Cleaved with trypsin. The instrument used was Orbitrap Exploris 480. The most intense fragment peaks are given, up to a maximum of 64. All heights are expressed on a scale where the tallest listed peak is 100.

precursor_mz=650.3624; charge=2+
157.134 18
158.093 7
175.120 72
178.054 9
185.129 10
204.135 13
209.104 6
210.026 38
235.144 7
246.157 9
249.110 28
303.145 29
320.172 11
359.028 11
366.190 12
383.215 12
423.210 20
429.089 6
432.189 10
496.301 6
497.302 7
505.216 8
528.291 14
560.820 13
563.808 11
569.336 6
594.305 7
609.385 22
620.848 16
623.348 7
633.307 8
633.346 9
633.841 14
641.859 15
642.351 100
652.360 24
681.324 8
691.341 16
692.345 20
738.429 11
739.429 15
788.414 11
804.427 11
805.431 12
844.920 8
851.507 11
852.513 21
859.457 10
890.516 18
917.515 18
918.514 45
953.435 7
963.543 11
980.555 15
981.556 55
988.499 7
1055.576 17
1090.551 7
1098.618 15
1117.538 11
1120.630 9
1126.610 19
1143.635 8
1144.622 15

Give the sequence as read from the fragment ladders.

The precursor at m/z 650.3624, charge 2+, has a neutral mass of 1298.710 Da.

y ions read from the C-terminal end; the starting point is water plus a proton (19.018):
y1 175.120: +156.102 = R
y2 246.157: +71.037 = A
y3 383.215: +137.058 = H
y4 496.301: +113.086 = L/I
y5 609.385: +113.084 = L/I
y6 738.429: +129.044 = E
y7 851.507: +113.078 = L/I
y8 980.555: +129.048 = E
From the final y ion to the whole peptide (MH+): 319.16 = tentatively R + Y, order unknown

Reading from the N-terminal end, the b series starts at a proton (1.007):
b2 320.172: +319.165 = tentatively R + Y, order unknown
b ion 691.341: +371.169 = a gap (residues unknown)
b ion 804.427: +113.086 = L/I
b ion 917.515: +113.088 = L/I
(MH+ - H2O) less the final b ion: 364.19 = a gap (residues unknown)

So far the sequence reads (319.165 Da)ELELLHAR, with masses in place of the unread parts. L = Leu or Ile.

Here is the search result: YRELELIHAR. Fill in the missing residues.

YR weighs 319.164, for the gap of 319.165.
The whole peptide comes to 1298.710 Da, against 1298.710 measured.

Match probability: 99%
Marked peaks: y1 = 175.12, y2 = 246.16, y3 = 383.22, y4 = 496.30, y5 = 609.39, y6 = 738.43, y7 = 851.51, y8 = 980.56, b2 = 320.17, b5 = 691.34, b6 = 804.43, b7 = 917.52, y1-NH3 = 158.09, y3-NH3 = 366.19, b2-NH3 = 303.15, b3-NH3 = 432.19